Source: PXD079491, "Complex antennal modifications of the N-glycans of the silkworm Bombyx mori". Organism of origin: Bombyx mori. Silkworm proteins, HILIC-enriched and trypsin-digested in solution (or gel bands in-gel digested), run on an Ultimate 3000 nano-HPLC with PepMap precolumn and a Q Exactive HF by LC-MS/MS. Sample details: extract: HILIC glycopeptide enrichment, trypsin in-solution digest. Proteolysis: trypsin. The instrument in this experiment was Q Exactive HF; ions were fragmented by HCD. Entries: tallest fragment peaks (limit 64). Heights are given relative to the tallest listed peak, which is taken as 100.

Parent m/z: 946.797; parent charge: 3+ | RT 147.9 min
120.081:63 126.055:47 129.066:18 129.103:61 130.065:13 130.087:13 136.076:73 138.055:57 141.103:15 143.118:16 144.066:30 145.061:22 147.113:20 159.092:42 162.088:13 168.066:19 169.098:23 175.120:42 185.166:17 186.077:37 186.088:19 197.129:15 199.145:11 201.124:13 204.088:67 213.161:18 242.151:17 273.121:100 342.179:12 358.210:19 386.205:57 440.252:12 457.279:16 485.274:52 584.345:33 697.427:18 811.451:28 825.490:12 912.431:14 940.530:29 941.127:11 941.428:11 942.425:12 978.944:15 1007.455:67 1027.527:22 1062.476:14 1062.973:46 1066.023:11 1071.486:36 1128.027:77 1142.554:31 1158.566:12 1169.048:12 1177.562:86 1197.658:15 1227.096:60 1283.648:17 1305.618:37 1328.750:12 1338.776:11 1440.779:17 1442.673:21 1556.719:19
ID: SGQIVVLQGGEDVNHYDTDVQYVFR
Match confidence: very strong
Formula: C125H188N34O42
Share of listed intensity explained: 60%
Cleavages seen: 15 of 24
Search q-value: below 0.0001
Neutral mass: 2837.369 Da
What each peak is: 120.081 = immonium F, 136.076 = immonium Y, 145.061 = b2, 175.120 = y1, 185.166 = int IV-CO, 186.088 = int GQ, 199.145 = int VV, 213.161 = int IV, 242.151 = int QI, 273.121 = b3, 358.210 = a4, 386.205 = b4, 457.279 = a5, 485.274 = b5, 584.345 = b6, 697.427 = b7, 811.451 = y6, 825.490 = b8, 941.127 = prec-NH3³⁺, 941.428 = y15-H2O²⁺, 978.944 = y16²⁺, 1007.455 = y17²⁺, 1027.527 = y8, 1062.476 = y18-H2O²⁺, 1062.973 = y18-NH3²⁺, 1071.486 = y18²⁺, 1142.554 = y9, 1169.048 = y20-NH3²⁺, 1177.562 = y20²⁺, 1227.096 = y21²⁺, 1283.648 = y22²⁺, 1305.618 = y10, 1442.673 = y11, 1556.719 = y12